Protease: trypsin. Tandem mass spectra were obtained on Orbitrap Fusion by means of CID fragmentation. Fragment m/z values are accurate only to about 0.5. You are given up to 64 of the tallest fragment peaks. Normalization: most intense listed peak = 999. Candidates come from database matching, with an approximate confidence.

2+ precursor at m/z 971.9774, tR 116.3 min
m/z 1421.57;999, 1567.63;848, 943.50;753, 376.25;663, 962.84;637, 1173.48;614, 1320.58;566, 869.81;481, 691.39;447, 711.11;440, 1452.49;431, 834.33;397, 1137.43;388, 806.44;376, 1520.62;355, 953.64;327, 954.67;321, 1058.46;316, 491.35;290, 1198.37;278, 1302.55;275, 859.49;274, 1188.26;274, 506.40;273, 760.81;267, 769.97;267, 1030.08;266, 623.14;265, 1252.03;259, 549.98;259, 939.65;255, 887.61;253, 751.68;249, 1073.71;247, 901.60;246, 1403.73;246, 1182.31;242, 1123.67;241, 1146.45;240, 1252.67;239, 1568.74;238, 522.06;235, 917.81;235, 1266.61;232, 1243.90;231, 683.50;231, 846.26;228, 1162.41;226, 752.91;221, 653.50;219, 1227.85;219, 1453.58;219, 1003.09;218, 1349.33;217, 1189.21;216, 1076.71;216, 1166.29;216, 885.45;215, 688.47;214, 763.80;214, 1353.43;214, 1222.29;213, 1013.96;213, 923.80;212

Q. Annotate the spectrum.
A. y1+ (376.25); y2+ (491.35); b6+ (623.14); y4+ (691.39); y10++ (711.11); y11++ (760.81); y5+ (806.44); y12++ (834.33); y13++ (869.81); b8+ (885.45); y6+ (943.50); precursor-H2O++ (962.84); y7+ (1058.46); b10+ (1137.43); y8+ (1173.48); y9-H2O+ (1302.55); y9+ (1320.58); b12+ (1353.43); y10+ (1421.57); b13+ (1452.49); b13+ isotope (1453.58); y11+ (1520.62); b14+ (1567.63); b14+ isotope (1568.74)

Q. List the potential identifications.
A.
1) GFAFVTFDDHDTVDK(tmt) (confidence 90%)

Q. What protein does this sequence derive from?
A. Heterogeneous nuclear ribonucleoprotein A3 (HNRNPA3, P51991), residues 168 to 182.

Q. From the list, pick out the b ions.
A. b6, b8, b10, b12, b13 and b14.

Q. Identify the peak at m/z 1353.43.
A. mz=1353.43; ion=b12+; description=the first 12 residues (GFAFVTFDDHDT), charge 1+